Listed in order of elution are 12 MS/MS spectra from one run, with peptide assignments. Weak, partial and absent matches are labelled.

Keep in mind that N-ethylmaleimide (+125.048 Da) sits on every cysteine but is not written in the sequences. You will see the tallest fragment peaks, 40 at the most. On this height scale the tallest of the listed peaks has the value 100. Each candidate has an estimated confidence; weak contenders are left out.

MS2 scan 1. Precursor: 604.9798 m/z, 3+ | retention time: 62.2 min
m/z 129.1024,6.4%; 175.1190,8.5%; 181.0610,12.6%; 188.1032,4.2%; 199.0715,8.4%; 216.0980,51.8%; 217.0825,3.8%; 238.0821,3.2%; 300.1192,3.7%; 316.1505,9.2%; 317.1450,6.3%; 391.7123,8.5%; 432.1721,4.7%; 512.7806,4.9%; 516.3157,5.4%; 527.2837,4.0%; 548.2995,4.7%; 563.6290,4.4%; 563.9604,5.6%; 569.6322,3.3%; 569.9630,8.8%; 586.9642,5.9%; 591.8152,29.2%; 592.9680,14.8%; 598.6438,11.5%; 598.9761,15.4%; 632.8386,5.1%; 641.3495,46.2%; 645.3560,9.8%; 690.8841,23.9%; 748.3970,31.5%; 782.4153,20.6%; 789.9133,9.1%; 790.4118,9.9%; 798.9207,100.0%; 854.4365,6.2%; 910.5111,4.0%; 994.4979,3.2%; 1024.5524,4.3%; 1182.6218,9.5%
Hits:
1. SQTDVVSANKHEEVLR via the M+1 peak, probability 99%
Protein's organism: Drosophila melanogaster | Precursor neutral mass: 1811.918 Da (M+1 peak)
Identified fragments: y1 at 175.12, a2 at 188.10, b2-17 at 199.07, b2 at 216.10, int TD at 217.08, b3-17 at 300.12, int TDV at 316.15, b3 at 317.15, y6^2+ at 391.71, b4 at 432.17, y8^2+ at 512.78, y4 at 516.32, y9^2+ at 548.30, y10^2+ at 591.82, precursor-18^3+ at 598.64, precursor-17^3+ at 598.98, y11-17^2+ at 632.84, y11^2+ at 641.35, y5 at 645.36, y12^2+ at 690.88, y13^2+ at 748.40, y6 at 782.42, y14-18^2+ at 789.91, y14-17^2+ at 790.41, y14^2+ at 798.92, y15-17^2+ at 854.44, y7 at 910.51, y8 at 1024.55, y10 at 1182.62

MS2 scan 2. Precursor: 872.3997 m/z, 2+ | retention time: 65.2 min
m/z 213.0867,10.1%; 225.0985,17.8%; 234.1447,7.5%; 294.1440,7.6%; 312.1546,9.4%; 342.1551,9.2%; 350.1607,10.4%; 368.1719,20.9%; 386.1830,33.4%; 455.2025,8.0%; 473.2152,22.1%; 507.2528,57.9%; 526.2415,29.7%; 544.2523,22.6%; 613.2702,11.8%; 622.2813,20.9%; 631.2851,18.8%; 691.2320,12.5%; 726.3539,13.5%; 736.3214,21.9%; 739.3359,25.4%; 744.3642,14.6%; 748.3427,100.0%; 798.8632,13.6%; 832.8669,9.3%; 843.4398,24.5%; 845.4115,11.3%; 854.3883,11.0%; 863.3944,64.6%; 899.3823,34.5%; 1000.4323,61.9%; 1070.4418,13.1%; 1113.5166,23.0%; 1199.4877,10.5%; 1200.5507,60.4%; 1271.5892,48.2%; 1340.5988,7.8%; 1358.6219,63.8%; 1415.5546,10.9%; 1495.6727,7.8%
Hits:
1. FTHSASLTYNN[Deamidated]GSTSR, probability 99%
Protein's organism: Drosophila melanogaster | Precursor neutral mass: 1742.785 Da
Identified fragments: int HS at 225.10, b3-18 at 368.17, b3 at 386.18, b4-18 at 455.20, b4 at 473.22, y5 at 507.25, b5-18 at 526.24, b5 at 544.25, b6-18 at 613.27, y6 at 622.28, b6 at 631.29, b7-18 at 726.35, y7 at 736.32, y14-18^2+ at 739.34, b7 at 744.36, y14^2+ at 748.34, y15^2+ at 798.86, b8 at 845.41, precursor-18^2+ at 863.39, y8 at 899.38, y9 at 1000.43, y10 at 1113.52, y11 at 1200.55, y12 at 1271.59, y13-18 at 1340.60, y13 at 1358.62, y14 at 1495.67

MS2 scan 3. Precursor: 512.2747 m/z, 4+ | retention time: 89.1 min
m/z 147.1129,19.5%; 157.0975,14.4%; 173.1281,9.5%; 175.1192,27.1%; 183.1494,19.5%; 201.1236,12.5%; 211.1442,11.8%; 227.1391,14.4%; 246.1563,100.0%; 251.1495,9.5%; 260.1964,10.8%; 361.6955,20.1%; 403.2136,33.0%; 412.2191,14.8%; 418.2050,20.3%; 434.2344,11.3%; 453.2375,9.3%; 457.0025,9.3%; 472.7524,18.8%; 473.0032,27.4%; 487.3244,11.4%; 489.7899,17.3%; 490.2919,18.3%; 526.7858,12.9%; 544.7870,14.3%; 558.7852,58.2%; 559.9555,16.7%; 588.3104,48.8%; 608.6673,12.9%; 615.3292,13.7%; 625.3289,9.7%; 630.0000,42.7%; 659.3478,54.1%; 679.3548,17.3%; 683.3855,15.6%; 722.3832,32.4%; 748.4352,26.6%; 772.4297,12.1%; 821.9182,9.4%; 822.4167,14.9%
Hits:
1. GVPLKQEHM[Oxidation]VHIAGLGDAR via the M+2 peak, probability 80%
Precursor neutral mass: 2045.070 Da (M+2 peak)
Identified fragments: b2 at 157.10, y1 at 175.12, y2 at 246.16, y4 at 418.21, y17^4+ at 472.75, y17^4+ iso1 at 473.00, y15^3+ at 559.96, y6 at 588.31, y17^3+ at 630.00, y7 at 659.35, y8 at 772.43

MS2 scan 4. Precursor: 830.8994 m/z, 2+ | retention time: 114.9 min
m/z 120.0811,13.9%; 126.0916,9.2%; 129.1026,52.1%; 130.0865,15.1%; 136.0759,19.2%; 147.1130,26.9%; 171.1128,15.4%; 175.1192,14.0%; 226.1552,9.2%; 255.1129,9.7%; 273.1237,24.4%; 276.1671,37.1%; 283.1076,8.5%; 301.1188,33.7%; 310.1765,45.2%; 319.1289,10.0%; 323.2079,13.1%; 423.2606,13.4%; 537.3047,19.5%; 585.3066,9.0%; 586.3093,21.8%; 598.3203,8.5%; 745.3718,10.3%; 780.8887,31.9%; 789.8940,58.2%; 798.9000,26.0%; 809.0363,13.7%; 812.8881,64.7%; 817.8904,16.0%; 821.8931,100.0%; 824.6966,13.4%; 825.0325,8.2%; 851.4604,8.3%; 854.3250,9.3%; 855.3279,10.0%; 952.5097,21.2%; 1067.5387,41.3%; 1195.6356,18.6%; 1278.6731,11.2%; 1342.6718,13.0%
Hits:
1. [Acetyl]-EFM[Oxidation]KDTNSINLYK, probability 85%
Protein's organism: Drosophila melanogaster | Precursor neutral mass: 1659.784 Da
Identified fragments: immonium F at 120.08, y1-18 at 129.10, y1-17 at 130.09, immonium Y at 136.08, y1 at 147.11, b2-18 at 301.12, y2 at 310.18, b2 at 319.13, y3 at 423.26, y4 at 537.30, y10^2+ at 598.32, y12^2+ at 745.37, precursor-64^2+ at 798.90, precursor-18^2+ at 821.89, y7 at 851.46, y8 at 952.51, y9 at 1067.54, y10 at 1195.64, y11-64 at 1278.67, y11 at 1342.67

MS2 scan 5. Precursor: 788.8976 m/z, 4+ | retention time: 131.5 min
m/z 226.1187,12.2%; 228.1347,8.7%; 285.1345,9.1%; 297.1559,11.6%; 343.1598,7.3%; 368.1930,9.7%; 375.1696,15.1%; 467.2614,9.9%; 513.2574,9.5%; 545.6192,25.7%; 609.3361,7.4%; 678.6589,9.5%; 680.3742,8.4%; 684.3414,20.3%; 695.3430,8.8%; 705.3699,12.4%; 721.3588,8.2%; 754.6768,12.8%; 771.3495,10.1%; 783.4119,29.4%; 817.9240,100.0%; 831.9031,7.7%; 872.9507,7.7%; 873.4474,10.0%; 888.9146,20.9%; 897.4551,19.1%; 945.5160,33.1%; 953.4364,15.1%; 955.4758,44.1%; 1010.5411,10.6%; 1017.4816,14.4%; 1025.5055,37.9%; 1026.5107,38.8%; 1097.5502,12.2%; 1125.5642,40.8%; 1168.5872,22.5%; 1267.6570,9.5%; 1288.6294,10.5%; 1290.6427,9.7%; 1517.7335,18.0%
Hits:
1. DRINNAVNLDYTQPQAAVAAAPHGYQPTR via the M+1 peak, probability 99%
Protein's organism: Drosophila melanogaster | Precursor neutral mass: 3151.561 Da (M+1 peak)
Identified fragments: int QP at 226.12, int IN at 228.13, int PQA at 297.16, int NLD at 343.16, b3-17 at 368.19, int PQAAV at 467.26, y16^3+ at 545.62, b6 at 684.34, b12^2+ at 695.34, y14^2+ at 705.37, y6 at 721.36, b7 at 783.41, y16^2+ at 817.92, y17-18^2+ at 872.95, y17-17^2+ at 873.45, b8 at 897.46, y8 at 955.48, b9 at 1010.54, y9 at 1026.51, y10 at 1097.55, b10 at 1125.56, y11 at 1168.59, y12 at 1267.66, b11 at 1288.63, b13 at 1517.73

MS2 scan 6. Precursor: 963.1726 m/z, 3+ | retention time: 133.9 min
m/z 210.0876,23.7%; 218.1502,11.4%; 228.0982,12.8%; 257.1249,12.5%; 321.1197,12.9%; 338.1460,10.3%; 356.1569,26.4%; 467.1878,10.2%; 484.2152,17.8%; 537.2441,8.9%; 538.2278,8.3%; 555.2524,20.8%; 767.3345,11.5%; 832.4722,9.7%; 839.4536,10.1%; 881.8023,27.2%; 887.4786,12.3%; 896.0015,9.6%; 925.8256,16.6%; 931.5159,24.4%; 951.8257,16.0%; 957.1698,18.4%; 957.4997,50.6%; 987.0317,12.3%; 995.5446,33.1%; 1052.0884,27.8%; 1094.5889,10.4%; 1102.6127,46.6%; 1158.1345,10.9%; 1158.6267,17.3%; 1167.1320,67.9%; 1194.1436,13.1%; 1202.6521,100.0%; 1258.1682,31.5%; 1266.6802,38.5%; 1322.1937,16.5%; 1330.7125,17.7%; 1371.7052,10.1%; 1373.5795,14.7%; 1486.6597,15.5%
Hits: no confident match
Precursor neutral mass: 2886.496 Da

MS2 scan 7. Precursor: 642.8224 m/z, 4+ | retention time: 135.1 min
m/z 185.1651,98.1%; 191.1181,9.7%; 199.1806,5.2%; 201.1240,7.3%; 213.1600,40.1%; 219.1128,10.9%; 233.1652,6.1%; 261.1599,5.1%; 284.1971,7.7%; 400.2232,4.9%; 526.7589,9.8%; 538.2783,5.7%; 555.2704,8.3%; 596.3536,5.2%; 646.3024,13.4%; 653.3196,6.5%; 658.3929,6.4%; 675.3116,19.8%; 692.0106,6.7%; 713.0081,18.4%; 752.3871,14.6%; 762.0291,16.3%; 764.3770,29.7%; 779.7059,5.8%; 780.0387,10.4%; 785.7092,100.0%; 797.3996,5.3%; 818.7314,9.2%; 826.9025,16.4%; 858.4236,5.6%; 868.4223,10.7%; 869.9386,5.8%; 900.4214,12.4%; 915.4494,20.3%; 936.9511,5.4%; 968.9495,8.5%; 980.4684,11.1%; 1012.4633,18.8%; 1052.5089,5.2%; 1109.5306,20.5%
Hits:
1. LVAFISHM[Oxidation]GTSAQVGHYVCHIR via the M+1 peak, probability 99%
Protein's organism: Drosophila melanogaster | Precursor neutral mass: 2567.260 Da (M+1 peak)
Identified fragments: a2 at 185.17, int AF-28 at 191.12, int IS at 201.12, b2 at 213.16, int AF at 219.11, int FI-28 at 233.17, int FI at 261.16, b3 at 284.20, y7^2+ at 526.76, y8^2+ at 555.27, y16^3+ at 646.30, y4 at 653.32, y17^3+ at 675.31, y18^3+ at 713.01, y5 at 752.39, y19^3+ at 762.03, y20^3+ at 785.71, y21^3+ at 818.73, y15-64^2+ at 868.42, y15^2+ at 900.42, y6 at 915.45, y16-64^2+ at 936.95, y16^2+ at 968.95, y17-64^2+ at 980.47, y17^2+ at 1012.46, y7 at 1052.51, y8 at 1109.53

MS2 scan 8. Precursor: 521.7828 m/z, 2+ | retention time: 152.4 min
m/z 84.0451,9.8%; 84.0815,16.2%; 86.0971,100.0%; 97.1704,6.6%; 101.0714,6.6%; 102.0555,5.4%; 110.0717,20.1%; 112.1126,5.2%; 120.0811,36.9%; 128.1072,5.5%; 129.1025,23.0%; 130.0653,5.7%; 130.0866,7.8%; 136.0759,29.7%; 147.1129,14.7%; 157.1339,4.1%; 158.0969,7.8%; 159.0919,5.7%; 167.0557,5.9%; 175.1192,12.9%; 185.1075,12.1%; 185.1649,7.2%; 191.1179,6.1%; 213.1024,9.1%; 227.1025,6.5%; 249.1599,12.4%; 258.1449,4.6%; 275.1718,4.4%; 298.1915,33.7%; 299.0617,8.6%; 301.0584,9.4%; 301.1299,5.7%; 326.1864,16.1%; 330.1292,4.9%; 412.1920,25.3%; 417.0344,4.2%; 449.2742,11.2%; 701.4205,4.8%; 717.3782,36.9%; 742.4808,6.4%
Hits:
1. [Delta:H(2)C(2)]-LWAEELQK, probability 35%
Precursor neutral mass: 1041.551 Da
Identified fragments: immonium E-18 at 84.05, immonium K-17 at 84.08, immonium L/I at 86.10, immonium Q at 101.07, immonium E at 102.06, a1 at 112.11, y1-18 at 129.10, y1-17 at 130.09, y1 at 147.11, immonium W at 159.09, y2-17 at 258.14, y2 at 275.17, a2 at 298.19, b2 at 326.19, int AEE at 330.13, y6 at 717.38

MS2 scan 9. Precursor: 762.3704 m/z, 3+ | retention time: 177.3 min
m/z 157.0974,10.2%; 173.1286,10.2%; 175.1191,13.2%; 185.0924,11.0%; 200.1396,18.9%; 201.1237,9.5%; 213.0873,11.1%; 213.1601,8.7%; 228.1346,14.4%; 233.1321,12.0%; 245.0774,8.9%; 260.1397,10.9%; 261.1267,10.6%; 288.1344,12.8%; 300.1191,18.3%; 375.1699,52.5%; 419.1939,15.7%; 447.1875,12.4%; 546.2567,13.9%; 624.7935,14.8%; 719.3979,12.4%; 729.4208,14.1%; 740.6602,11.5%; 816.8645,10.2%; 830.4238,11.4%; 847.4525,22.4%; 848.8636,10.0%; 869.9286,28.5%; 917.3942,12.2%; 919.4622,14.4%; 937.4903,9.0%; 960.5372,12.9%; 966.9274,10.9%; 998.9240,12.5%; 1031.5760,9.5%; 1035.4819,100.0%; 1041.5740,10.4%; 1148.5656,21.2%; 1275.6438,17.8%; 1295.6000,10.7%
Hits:
1. SPDFVYNSVDEAIQDDTKLK via the M+1 peak, probability 90%
Protein's organism: Drosophila melanogaster | Precursor neutral mass: 2284.089 Da (M+1 peak)
Identified fragments: a2 at 157.10, b2 at 185.09, b3 at 300.12, a4 at 419.19, b4 at 447.19, b5 at 546.26, y6 at 719.40, y7-17 at 830.42, y7 at 847.45, y15^2+ at 869.93, y16^2+ at 919.46, y8 at 960.54, y9 at 1031.58, y11 at 1275.64

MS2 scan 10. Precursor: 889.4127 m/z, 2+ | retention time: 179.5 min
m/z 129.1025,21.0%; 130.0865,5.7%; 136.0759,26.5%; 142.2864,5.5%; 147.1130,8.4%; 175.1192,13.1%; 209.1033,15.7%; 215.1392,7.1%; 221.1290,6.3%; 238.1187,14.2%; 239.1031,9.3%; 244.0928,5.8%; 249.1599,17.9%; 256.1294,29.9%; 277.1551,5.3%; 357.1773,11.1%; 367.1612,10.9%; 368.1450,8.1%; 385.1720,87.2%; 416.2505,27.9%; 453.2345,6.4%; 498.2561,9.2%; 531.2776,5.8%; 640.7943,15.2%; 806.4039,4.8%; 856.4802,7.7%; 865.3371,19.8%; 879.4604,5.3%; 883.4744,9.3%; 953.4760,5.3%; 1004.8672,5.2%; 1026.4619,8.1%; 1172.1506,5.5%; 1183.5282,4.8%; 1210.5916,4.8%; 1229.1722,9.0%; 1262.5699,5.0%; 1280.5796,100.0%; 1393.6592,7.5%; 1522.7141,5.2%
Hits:
1. [Acetyl]-VNELPDDFQFDPATK, probability 55%
Precursor neutral mass: 1776.811 Da
Identified fragments: y1-18 at 129.10, y1-17 at 130.09, y1 at 147.11, b2-18 at 238.12, b2-17 at 239.10, int NE at 244.09, b2 at 256.13, a3 at 357.18, b3-18 at 367.16, b3-17 at 368.15, b3 at 385.17, y4 at 416.25, b4 at 498.26, y5 at 531.28, y11^2+ at 640.79, y7 at 806.40, y8 at 953.48, y10 at 1183.53, y11-18 at 1262.57, y11 at 1280.58, y12 at 1393.66, y13 at 1522.71

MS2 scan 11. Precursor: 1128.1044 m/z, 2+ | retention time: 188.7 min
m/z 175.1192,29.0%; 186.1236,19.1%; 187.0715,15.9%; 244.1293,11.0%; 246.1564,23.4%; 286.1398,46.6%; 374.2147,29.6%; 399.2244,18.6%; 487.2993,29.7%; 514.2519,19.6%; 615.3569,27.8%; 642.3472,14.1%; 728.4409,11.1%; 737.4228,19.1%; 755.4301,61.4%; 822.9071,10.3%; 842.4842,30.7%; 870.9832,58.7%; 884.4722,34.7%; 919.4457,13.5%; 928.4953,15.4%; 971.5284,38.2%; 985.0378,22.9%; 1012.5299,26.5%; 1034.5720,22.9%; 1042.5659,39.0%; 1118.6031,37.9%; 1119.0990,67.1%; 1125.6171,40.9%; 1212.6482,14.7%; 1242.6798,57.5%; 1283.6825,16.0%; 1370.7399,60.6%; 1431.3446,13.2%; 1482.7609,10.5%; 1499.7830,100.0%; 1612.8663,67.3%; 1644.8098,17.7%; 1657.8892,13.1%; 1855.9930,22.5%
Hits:
1. GEVLDKLEQLSAENLQLQAR via the M+1 peak, probability 99%
Protein's organism: Drosophila melanogaster | Precursor neutral mass: 2254.194 Da (M+1 peak)
Identified fragments: y1 at 175.12, b2 at 187.07, int DK at 244.13, y2 at 246.16, b3 at 286.14, y3 at 374.21, b4 at 399.22, y4 at 487.30, b5 at 514.25, y5 at 615.36, b6 at 642.35, y6 at 728.44, b7-18 at 737.42, b7 at 755.43, y7 at 842.48, y15^2+ at 870.98, b8 at 884.47, y16^2+ at 928.50, y8 at 971.53, y17^2+ at 985.04, b9 at 1012.53, y18^2+ at 1034.57, y9 at 1042.57, precursor-18^2+ at 1118.60, precursor-17^2+ at 1119.10, b10 at 1125.62, b11 at 1212.65, y11 at 1242.68, b12 at 1283.68, y12 at 1370.74, y13-17 at 1482.76, y13 at 1499.78, y14 at 1612.87, y16 at 1855.99

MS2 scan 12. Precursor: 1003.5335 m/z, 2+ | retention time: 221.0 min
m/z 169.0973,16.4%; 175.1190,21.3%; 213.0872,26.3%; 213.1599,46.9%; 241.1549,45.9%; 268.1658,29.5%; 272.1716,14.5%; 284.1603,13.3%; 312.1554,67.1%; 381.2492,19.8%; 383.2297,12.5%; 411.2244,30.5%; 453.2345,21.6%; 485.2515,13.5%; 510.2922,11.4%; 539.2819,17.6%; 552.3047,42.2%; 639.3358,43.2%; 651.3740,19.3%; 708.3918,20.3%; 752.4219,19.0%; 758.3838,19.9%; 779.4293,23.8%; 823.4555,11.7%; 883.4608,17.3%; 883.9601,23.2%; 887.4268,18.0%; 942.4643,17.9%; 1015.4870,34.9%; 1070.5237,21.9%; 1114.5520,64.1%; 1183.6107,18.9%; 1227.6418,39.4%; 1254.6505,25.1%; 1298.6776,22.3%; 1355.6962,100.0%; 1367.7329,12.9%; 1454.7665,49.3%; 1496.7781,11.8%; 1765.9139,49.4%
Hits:
1. [Delta:H(2)C(2)]-ITPDVVGAIVQEATTYFR, probability 85%
Protein's organism: Drosophila melanogaster | Precursor neutral mass: 2005.052 Da
Identified fragments: y1 at 175.12, int PD at 213.09, a2 at 213.16, b2 at 241.15, int PDV at 312.16, int PDVV at 411.22, b4 at 453.23, y3 at 485.25, int PDVVGA at 539.28, b5 at 552.30, b6 at 651.37, b7 at 708.39, y6 at 758.38, b8 at 779.43, y16^2+ at 883.46, y16^2+ iso1 at 883.96, y7 at 887.43, y8 at 1015.49, y9 at 1114.55, y10 at 1227.64, y11 at 1298.68, y12 at 1355.70, y13 at 1454.77, y16 at 1765.91

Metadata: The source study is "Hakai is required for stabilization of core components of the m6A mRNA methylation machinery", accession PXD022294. Material from Drosophila melanogaster was analysed. Conditions of this sample: strain: S2R+; material: cells; genotype: control knockdown (lacZ dsRNA). The protease used was trypsin. Instrument: Q Exactive Plus, HCD.